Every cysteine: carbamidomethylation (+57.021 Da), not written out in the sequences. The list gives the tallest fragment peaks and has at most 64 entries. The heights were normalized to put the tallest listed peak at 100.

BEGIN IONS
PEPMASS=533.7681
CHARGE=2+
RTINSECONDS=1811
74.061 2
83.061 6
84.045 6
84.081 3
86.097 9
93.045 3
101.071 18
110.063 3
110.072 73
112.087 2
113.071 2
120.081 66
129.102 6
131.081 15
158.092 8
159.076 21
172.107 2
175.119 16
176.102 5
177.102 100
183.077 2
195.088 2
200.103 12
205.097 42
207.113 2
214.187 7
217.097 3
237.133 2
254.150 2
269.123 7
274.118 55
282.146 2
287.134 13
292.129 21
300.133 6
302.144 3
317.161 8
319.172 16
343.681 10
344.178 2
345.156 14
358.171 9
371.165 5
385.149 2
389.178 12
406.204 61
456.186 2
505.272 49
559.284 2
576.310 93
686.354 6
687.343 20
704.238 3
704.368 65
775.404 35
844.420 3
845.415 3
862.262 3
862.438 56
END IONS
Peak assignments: 177.102 -> a2+; 576.310 -> y6+; 120.081 -> imm. F; 704.368 -> y7+; 406.204 -> y4+; 862.438 -> y9+; 274.118 -> b3-H2O+; 505.272 -> y5+; 205.097 -> b2+; 775.404 -> y8+; 292.129 -> b3+; 159.076 -> int. SA; 687.343 -> y7-NH3+; 101.071 -> imm. Q; 175.119 -> y1+; 319.172 -> y3+; 131.081 -> int. SA-CO; 345.156 -> b4-H2O+; 287.134 -> int. SAQ; 200.103 -> int. AQ; 389.178 -> y4-NH3+; 343.681 -> y7-H2O++; 358.171 -> int. SAQA; 158.092 -> y1-NH3+; 269.123 -> int. SAQ-H2O; 84.045 -> imm. Q-NH3; 686.354 -> y7-H2O+; 845.415 -> y9-NH3+; 302.144 -> y3-NH3+; 844.420 -> y9-H2O+; 559.284 -> y6-NH3+; 112.087 -> imm. R-NH3; 344.178 -> y7-NH3++; 172.107 -> int. AQ-CO
Top hit: GFSAQAVSGSR [confident]
Mods: none | Theoretical neutral mass: 1065.5203 Da | Intensity explained: 84% | Bonds covered: 8 of 10 | Protein match: SRCR domain-containing protein (DPMN_026702, A0A9D4LTW9) | Protein's organism: Dreissena polymorpha | Measured neutral mass: 1065.522 Da

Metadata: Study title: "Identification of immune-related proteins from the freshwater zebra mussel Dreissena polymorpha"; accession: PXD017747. Sample: Dreissena polymorpha. For digestion, trypsin was used. MS used: Q Exactive HF.